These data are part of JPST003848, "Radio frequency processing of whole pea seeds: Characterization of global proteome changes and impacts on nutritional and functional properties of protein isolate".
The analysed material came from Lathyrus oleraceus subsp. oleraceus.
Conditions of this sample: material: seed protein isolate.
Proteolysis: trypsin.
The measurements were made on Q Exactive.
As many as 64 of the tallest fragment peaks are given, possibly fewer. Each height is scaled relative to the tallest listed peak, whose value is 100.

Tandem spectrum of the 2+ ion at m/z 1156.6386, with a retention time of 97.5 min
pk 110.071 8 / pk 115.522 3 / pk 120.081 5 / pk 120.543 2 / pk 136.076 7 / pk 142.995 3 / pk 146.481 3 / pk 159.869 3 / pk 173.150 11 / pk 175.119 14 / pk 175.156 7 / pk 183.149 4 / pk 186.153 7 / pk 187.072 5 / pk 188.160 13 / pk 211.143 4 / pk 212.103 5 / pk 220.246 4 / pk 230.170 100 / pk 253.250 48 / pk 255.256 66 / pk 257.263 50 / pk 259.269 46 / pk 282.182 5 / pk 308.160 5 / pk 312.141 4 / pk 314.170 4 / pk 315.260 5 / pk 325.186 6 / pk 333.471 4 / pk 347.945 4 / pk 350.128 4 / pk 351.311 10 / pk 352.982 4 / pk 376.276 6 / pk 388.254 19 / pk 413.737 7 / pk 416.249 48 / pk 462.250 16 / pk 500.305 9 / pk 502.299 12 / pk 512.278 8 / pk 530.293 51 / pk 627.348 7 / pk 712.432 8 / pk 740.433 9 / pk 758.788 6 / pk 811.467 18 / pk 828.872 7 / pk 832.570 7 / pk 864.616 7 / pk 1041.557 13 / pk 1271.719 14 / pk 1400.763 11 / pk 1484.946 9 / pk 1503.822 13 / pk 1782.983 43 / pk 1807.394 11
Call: [+229.1629]-WNPLATEIAVVLQGEGMVR (99%)
Mods: a TMT 6/10/11-plex tag on the N-terminus; Molecular formula: C101[13C]4H171N26[15N]O29S; Monoisotopic mass: 2311.2561 Da; Precursor error: +2.8 ppm; Matched intensity: 49%; Bonds covered: 9 of 18; From protein: Cupin type-1 domain-containing protein (KIW84_024656, A0A9D5BCZ9); Species: Pisum sativum; Measured neutral mass: 2311.263 Da; Peptide ends: one end was not made by the enzyme; Stretches of unproven order: I8-E15, G16-V18
What each peak is: 175.119 = y1; 462.250 = y4; 1271.719 = y12; 1400.763 = y13; 1782.983 = y17; 416.249 = b1; 530.293 = b2; 627.348 = b3; 740.433 = b4; 811.467 = b5; 1041.557 = b7; 512.278 = b2-H2O; 388.254 = a1; 502.299 = a2; 712.432 = a4; 282.182 = int. PLA; 314.170 = int. EIA; 325.186 = int. NPL; 230.170 = whole tag